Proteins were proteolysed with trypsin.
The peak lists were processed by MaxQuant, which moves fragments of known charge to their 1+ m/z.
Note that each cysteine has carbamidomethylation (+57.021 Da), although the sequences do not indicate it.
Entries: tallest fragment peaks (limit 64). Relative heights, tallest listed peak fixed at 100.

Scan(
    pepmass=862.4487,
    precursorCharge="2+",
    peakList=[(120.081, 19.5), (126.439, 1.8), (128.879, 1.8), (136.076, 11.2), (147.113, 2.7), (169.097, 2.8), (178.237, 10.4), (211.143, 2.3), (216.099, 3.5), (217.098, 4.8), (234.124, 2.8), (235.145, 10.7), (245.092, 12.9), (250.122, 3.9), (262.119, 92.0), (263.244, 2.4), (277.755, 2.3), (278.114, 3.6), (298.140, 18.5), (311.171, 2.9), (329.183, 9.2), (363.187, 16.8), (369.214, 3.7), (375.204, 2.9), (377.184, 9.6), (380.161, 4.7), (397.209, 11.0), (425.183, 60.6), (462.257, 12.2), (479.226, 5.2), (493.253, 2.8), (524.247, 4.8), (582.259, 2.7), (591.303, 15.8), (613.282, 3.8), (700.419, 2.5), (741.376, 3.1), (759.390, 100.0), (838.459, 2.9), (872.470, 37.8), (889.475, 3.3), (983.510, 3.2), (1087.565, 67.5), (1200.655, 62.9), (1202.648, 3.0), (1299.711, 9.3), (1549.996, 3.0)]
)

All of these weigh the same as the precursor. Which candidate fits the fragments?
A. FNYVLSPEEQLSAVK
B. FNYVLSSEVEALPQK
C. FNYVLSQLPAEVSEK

Best fit: C
Matching the b and y ions to the spectrum gives 7 for A, 7 for B and 12 for C.

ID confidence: 99%
Peak labels: {"147.113": "y1", "363.187": "y3", "462.257": "y4", "591.303": "y5", "759.390": "y7", "872.470": "y8", "1087.565": "y10", "1200.655": "y11", "1299.711": "y12", "262.119": "b2", "425.183": "b3", "524.247": "b4", "741.376": "y7-H2O", "983.510": "y9-NH3", "245.092": "b2-NH3", "234.124": "a2", "169.097": "PA internal", "211.143": "LP internal", "216.099": "SQ internal", "278.114": "NY internal", "298.140": "PAE internal", "311.171": "LSQ-H2O internal", "329.183": "LSQ internal", "377.184": "NYV internal", "397.209": "PAEV internal", "613.282": "PAEVSE internal", "120.081": "imm. F", "136.076": "imm. Y"}